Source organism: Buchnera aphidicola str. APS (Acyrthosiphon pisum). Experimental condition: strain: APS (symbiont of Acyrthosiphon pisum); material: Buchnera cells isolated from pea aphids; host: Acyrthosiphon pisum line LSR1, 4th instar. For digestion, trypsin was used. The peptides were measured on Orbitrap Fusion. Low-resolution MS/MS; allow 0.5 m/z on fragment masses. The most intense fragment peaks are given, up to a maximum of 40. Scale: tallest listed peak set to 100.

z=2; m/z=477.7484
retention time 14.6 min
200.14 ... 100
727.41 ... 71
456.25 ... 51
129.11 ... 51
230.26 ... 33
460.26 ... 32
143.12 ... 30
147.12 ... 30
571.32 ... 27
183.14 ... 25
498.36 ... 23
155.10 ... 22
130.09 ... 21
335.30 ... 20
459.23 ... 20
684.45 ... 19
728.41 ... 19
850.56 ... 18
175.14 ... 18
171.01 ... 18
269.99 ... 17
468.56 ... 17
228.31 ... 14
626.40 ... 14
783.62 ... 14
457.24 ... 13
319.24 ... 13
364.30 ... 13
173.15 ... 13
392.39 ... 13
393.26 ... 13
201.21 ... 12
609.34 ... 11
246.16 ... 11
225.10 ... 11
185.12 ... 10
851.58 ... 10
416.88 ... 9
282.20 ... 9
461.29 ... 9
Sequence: NITQYSTK
Match confidence: near certain
Formula: C41H67N11O15 | Monoisotopic mass: 953.4818 Da | Mass error: +0.5 ppm | Explained intensity: 45% | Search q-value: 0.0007 | Observed mass: 953.482 Da | Order taken from the database: N1-I2, S6-T7
Fragment annotation:
200.14 ... 100 a2
727.41 ... 71 y6
456.25 ... 51 ?
129.11 ... 51 y1-H2O
230.26 ... 33 y2-H2O
460.26 ... 32 ?
143.12 ... 30 ?
147.12 ... 30 y1
571.32 ... 27 ?
183.14 ... 25 ?
498.36 ... 23 y4
155.10 ... 22 ?
130.09 ... 21 ?
335.30 ... 20 y3
459.23 ... 20 ?
684.45 ... 19 ?
728.41 ... 19 y6 isotope
850.56 ... 18 ?
175.14 ... 18 ?
171.01 ... 18 ?
269.99 ... 17 ?
468.56 ... 17 ?
228.31 ... 14 b2
626.40 ... 14 y5
783.62 ... 14 ?
457.24 ... 13 ?
319.24 ... 13 ?
364.30 ... 13 y6++
173.15 ... 13 ?
392.39 ... 13 ?
393.26 ... 13 ?
201.21 ... 12 ?
609.34 ... 11 y5-NH3
246.16 ... 11 ?
225.10 ... 11 ?
185.12 ... 10 ?
851.58 ... 10 ?
416.88 ... 9 ?
282.20 ... 9 ?
461.29 ... 9 ?